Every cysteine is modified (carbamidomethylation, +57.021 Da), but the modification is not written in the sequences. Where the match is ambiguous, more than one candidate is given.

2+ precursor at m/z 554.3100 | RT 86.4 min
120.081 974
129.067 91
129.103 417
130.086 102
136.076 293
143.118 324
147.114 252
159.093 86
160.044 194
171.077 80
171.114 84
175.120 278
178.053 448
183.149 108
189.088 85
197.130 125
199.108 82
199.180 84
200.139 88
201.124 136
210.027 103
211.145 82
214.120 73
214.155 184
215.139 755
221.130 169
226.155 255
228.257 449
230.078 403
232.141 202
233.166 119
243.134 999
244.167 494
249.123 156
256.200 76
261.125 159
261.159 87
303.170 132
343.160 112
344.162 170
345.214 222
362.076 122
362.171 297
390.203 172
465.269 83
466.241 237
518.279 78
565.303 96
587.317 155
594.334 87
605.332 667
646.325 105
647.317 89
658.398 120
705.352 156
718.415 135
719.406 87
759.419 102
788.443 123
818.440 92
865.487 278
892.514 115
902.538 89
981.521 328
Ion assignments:
y1 +K	147.114
y2 +P	244.167
y3 +T	345.214
y5 +PY	605.332
y5++	303.170
y6 +L	718.415
y7 +F	865.487
b2 +LE	243.134
b3 +F	390.203
y1-H2O	129.103
y1-NH3	130.086
y2-H2O	226.155
y5-H2O	587.317
a2	215.139
int. TP-CO	171.114
int. LP-CO	183.149
int. TP	199.108
int. LP	211.145
int. FL-CO	233.166
int. PY	261.125
int. FL	261.159
int. PYT-H2O	344.162
int. PYT	362.171
immonium F	120.081
immonium Y	136.076
Candidate: LEFLPYTPK - high
Mods: none; Formula: C55H82N10O14; Monoisotopic mass: 1106.6012 Da; Intensity explained: 55%; Cleavages seen: 6 of 8; Neutral mass: 1106.605 Da; Order not shown by the fragments: L1-E2, P5-Y6

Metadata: Species: Temnothorax nylanderi. Enzyme used for proteolysis: trypsin. The instrument was Q Exactive HF, and the fragmentation method was HCD.